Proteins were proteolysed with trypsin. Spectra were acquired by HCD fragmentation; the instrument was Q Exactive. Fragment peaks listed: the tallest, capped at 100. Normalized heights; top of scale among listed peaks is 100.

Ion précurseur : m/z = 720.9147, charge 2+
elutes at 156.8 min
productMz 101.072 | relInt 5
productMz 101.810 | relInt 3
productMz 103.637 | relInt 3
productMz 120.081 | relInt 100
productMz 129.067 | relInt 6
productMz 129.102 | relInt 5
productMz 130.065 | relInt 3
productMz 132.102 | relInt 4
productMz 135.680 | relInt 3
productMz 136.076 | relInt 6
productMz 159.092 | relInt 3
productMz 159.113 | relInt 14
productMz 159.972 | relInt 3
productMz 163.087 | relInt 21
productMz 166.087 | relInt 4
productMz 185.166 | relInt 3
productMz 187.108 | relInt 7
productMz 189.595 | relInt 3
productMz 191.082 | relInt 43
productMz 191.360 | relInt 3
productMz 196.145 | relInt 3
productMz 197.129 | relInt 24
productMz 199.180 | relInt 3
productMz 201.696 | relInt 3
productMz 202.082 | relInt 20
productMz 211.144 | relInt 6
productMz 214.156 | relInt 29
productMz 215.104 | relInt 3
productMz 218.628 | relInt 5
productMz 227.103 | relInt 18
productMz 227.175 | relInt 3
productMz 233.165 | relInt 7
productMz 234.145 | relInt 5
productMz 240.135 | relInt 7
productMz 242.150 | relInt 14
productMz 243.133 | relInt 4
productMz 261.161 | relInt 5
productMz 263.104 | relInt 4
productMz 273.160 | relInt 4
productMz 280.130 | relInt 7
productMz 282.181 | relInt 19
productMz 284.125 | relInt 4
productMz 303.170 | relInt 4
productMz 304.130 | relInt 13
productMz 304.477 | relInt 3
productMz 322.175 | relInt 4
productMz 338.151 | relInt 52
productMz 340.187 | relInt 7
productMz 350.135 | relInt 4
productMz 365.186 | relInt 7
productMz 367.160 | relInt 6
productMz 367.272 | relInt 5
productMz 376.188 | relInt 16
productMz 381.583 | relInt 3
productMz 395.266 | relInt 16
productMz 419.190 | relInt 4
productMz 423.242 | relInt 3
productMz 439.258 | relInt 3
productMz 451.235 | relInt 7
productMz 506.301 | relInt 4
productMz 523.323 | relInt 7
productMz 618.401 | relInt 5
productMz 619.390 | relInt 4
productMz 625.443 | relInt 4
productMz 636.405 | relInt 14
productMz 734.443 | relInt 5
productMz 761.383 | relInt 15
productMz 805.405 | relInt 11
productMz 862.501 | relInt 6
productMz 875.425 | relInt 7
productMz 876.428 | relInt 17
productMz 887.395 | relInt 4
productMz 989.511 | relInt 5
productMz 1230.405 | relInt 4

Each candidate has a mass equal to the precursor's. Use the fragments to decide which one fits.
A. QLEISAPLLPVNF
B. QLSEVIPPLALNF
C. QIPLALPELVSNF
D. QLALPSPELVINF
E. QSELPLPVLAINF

Best fit: C
Compare the matched b and y ions: 3 for A, 3 for B, 9 for C, 4 for D and 2 for E.

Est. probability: 0.99
Peak labels:
101.072: a1+
120.081: immonium F
166.087: y1+
214.156: a2+
242.150: b2+
263.104: y2-NH3+
280.130: y2+
282.181: int. PLA
322.175: b3-NH3+
340.187: int. LPE
350.135: y3-NH3+
367.160: y3+
395.266: int. IPLA
506.301: b5-NH3+
523.323: b5+
618.401: b6-H2O+
619.390: b6-NH3+
636.405: b6+
805.405: y7+
862.501: b8+
989.511: y9+